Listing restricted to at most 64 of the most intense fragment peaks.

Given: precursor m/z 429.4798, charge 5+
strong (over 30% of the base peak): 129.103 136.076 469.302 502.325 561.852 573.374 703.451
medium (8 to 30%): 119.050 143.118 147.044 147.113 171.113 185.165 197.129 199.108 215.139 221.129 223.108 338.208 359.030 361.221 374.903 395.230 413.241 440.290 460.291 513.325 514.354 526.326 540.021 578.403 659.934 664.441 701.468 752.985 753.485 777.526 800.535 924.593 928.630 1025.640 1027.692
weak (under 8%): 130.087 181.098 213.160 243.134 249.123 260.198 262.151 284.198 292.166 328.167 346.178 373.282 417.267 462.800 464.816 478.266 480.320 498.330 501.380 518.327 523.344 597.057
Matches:
  EILGIIVSYKVKVKLVVSR (confidence 0.99)
Modifications: none
Formula: C101H179N25O25
Calculated mass: 2142.3504 Da
Bond coverage: 15 of 18
Precursor neutral mass: 2142.363 Da
Stretches of unproven order: E1-I2, L3-G4, S18-R19
Fragment assignments:
262.151  y2
361.221  y3
460.291  y4
573.374  y5
701.468  y6
800.535  y7
928.630  y8
464.816  y8 2+
1027.692  y9
514.354  y9 2+
578.403  y10 2+
659.934  y11 2+
440.290  y11 3+
703.451  y12 2+
469.302  y12 3+
752.985  y13 2+
502.325  y13 3+
540.021  y14 3+
243.134  b2
413.241  b4
526.326  b5
338.208  b3-H2O
395.230  b4-H2O
215.139  a2
498.330  a5
143.118  int. LG-CO
171.113  int. LG
185.165  int. IV-CO
213.160  int. IV
284.198  int. ILG
292.166  int. YK
478.266  int. VSYK
136.076  imm Y
753.485  y13 2+ isotope

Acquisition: The sample analysed here came from Homo sapiens. The proteins underwent trypsin digestion. The method of fragmentation was HCD.